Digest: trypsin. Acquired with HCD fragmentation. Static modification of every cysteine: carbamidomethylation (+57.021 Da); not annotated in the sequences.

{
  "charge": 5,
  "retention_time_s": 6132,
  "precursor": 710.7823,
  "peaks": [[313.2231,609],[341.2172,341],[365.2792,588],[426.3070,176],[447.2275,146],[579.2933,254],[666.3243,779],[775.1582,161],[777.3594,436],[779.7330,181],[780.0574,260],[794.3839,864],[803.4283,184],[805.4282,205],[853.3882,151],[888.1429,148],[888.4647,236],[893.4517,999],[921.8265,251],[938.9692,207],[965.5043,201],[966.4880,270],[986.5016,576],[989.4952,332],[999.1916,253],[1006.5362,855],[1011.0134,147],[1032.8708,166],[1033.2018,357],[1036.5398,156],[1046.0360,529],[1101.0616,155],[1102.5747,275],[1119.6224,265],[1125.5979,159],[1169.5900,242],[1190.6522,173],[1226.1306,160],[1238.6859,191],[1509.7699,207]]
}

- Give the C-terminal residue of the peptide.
  Lysine [K].

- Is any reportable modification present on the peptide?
  No modifications to list.

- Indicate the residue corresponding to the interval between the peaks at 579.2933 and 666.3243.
  Gap 87.0310: serine (S), residue mass 87.0320.

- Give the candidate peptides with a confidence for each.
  {"GLGILTTMTVLLHEVPHEVGDFAILVQSGCSKK": "99%"}

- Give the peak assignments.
  313.22: a4, 341.22: b4, 447.23: y8(2+), 579.29: y5, 666.32: y6, 777.36: y7-17, 779.73: y21(3+), 794.38: y7, 888.14: y24(3+), 893.45: y8, 921.83: y25(3+), 965.50: y26(3+), 986.50: y18(2+), 999.19: y27(3+), 1006.54: y9, 1032.87: y28(3+), 1033.20: y28(3+) M+1, 1119.62: y10, 1190.65: y11, 1509.77: y14

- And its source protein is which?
  Zinc transporter SLC39A7 (SLC39A7, Q92504), residues 346 to 378.

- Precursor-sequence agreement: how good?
  The mass error is +0.5 ppm, as the calculated m/z is 710.7820.

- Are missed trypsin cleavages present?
  1, on the C-terminal side of K32.